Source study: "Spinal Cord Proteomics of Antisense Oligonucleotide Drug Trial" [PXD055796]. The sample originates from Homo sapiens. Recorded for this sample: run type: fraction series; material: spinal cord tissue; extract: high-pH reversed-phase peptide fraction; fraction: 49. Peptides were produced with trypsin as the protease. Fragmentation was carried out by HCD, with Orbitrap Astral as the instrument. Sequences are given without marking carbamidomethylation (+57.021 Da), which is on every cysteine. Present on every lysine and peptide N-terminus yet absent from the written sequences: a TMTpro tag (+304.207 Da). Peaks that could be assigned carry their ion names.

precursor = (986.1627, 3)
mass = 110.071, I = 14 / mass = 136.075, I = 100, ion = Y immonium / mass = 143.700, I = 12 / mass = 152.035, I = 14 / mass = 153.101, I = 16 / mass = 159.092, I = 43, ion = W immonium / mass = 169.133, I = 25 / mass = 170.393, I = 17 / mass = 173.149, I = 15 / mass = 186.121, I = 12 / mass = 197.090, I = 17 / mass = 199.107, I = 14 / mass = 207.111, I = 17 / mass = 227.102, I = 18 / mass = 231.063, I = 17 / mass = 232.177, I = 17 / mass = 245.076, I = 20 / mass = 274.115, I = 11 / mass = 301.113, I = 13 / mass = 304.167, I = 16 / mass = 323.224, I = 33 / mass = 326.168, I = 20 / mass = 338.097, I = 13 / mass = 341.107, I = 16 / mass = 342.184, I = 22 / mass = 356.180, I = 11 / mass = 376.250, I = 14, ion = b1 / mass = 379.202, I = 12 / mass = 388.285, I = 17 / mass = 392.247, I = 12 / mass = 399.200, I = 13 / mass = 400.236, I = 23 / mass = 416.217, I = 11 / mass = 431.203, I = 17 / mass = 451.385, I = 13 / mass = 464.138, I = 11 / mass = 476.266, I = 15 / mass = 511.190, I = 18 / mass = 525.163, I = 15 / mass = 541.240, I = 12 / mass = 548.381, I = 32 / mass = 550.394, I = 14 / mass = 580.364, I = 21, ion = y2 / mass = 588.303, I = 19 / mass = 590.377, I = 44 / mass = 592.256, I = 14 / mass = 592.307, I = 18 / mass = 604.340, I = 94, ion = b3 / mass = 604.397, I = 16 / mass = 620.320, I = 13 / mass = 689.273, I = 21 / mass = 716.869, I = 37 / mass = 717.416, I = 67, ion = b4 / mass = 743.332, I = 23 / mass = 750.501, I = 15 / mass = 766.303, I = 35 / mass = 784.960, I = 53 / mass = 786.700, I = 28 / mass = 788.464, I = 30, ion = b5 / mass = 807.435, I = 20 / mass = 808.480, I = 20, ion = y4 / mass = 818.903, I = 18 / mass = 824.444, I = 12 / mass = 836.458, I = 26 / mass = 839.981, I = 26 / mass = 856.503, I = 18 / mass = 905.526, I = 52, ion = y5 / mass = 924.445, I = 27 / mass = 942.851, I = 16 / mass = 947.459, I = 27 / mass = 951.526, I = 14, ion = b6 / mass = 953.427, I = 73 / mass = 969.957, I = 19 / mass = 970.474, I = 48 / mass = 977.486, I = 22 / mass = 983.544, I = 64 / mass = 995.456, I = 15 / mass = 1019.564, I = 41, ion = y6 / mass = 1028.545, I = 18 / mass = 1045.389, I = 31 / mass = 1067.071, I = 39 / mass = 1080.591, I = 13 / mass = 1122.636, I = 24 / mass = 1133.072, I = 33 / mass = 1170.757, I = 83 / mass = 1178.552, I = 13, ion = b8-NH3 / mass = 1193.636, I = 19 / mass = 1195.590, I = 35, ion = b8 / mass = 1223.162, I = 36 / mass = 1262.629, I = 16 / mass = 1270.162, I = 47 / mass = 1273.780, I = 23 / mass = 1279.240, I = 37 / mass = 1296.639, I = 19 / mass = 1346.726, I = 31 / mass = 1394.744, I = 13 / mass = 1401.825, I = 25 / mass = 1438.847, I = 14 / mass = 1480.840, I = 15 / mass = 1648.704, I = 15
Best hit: ANNIAYEDVVGGEDWNPVEEK, 99%
Modifications: only the fixed ones
Chemical formula: C118[13C]14H200N28[15N]4O44
Monoisotopic mass: 2955.4747 Da
Share of listed intensity explained: 22%
Taxon: Homo sapiens
Observed mass: 2955.466 Da